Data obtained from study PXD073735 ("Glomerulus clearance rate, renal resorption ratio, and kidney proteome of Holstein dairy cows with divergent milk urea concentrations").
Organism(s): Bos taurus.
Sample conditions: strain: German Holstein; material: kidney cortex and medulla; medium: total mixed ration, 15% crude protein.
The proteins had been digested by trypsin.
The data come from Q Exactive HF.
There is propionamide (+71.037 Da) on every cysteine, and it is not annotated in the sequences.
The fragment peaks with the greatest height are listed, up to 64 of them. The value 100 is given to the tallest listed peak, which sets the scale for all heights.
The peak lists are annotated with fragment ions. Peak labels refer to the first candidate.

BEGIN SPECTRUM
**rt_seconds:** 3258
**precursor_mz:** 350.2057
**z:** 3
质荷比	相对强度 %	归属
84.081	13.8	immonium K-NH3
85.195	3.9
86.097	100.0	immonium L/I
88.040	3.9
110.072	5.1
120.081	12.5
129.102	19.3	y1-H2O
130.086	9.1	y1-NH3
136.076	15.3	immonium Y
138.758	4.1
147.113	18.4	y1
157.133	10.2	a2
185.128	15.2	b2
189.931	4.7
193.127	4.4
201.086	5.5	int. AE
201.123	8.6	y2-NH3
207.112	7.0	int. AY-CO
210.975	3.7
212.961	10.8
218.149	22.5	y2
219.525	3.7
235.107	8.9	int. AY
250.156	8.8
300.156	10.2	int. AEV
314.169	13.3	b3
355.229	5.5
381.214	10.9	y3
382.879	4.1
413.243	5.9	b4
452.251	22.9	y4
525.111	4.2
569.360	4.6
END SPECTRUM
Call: LAEVALAYAK (0.99)
Modified residues: none
Precursor mass error: -1.1 ppm
Intensity explained: 79%
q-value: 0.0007
Source protein: Delta-aminolevulinic acid dehydratase (ALAD, Q58DK5)
Position in protein: 150-159
Neutral mass: 1047.595 Da
Order not fixed by the main ion series: L1-A2, A5-L6